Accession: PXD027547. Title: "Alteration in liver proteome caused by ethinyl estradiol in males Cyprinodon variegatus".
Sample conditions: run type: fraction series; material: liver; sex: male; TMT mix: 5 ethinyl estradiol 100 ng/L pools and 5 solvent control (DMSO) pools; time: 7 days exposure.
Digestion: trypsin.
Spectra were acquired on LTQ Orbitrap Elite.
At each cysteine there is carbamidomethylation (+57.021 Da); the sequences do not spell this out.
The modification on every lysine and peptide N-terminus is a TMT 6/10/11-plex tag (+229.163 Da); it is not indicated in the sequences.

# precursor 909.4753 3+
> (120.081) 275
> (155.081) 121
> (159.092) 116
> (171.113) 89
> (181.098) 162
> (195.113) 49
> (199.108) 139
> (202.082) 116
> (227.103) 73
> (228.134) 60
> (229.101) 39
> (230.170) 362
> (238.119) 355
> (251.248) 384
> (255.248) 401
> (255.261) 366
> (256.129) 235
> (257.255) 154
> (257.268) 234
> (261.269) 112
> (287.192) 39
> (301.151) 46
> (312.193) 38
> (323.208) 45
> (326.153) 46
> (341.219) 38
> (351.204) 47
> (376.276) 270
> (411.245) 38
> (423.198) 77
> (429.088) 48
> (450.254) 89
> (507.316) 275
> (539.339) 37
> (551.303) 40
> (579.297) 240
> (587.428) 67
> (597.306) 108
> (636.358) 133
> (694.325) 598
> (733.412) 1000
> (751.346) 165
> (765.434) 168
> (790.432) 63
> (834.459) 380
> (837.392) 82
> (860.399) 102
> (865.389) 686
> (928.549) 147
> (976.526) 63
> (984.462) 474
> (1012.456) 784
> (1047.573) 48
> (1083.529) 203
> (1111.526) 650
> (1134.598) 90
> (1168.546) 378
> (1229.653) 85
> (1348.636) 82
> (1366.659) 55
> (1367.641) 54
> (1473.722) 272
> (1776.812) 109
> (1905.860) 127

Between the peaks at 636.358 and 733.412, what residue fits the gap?
The residue mass of proline (P) is 97.053, which matches the gap of 97.054.

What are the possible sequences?
GYEN[+0.9840]GNFVGPTIISNVTPEMK, probability 99%

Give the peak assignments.
| m/z | ion |
|---|---|
| 376.28 | y1+ +K |
| 507.32 | y2+ +M |
| 636.36 | y3+ +E |
| 733.41 | y4+ +P |
| 834.46 | y5+ +T |
| 1047.57 | y7+ +NV |
| 1134.60 | y8+ +S |
| 287.19 | b1+ +G |
| 450.25 | b2+ +Y |
| 579.30 | b3+ +E |
| 694.33 | b4+ +N[+0.9840] |
| 751.35 | b5+ +G |
| 865.39 | b6+ +N |
| 1012.46 | b7+ +F |
| 1111.53 | b8+ +V |
| 1168.55 | b9+ +G |
| 1366.66 | b11+ +PT |
| 1348.64 | b11-H2O+ |
| 551.30 | a3+ |
| 837.39 | a6+ |
| 984.46 | a7+ |
| 1083.53 | a8+ |
| 155.08 | internal GP |
| 171.11 | internal PT-CO |
| 181.10 | internal PT-H2O |
| 199.11 | internal PT |
| 202.08 | internal SN |
| 227.10 | internal PE |
| 238.12 | internal GPT-H2O |
| 256.13 | internal GPT |
| 301.15 | internal SNV |
| 312.19 | internal PTI |
| 120.08 | imm(F) |
| 230.17 | intact tag |

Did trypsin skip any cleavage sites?
It has none.

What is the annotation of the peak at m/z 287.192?
The signal at m/z 287.192 is annotated b1+: the first residue (G), charge 1+.

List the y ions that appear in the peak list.
y1, y2, y3, y4, y5, y7 and y8.